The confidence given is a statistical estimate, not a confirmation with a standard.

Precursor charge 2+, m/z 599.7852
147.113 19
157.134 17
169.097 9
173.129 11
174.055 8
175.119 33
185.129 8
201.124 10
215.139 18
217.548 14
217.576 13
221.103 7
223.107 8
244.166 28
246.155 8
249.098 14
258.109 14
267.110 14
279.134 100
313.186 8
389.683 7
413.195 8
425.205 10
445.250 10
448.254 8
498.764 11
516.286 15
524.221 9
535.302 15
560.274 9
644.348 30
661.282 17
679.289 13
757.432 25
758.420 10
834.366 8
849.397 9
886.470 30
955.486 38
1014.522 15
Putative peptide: EHFQHVAAPY (near certain)
Modified residues: none; Elemental formula: C56H75N15O15; Calculated mass: 1197.5567 Da; Precursor error: -0.7 ppm; Matched intensity: 31%; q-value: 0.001; Source protein: Activity-dependent neuroprotector homeobox protein (ADNP, Q9H2P0); Position in protein: 187-196; Observed mass: 1197.556 Da
Assignments:
ion	m/z
b2-H2O	249.098
b2	267.110
y2	279.134
b6^2	389.683
int. HFQ	413.195
b7^2	425.205
b4-H2O	524.221
b5-H2O	661.282
b5	679.289
b7	849.397

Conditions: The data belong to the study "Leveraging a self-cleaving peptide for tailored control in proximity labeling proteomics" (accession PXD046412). In terms of species, the sample is from Homo sapiens. Conditions of this sample: material: cells; extract: streptavidin pull-down of biotinylated proteins. Cleaved with trypsin. Instrument of acquisition: Q Exactive HF. Peaks come from MaxQuant's processed lists, in which most multiply charged fragments are given as 1+.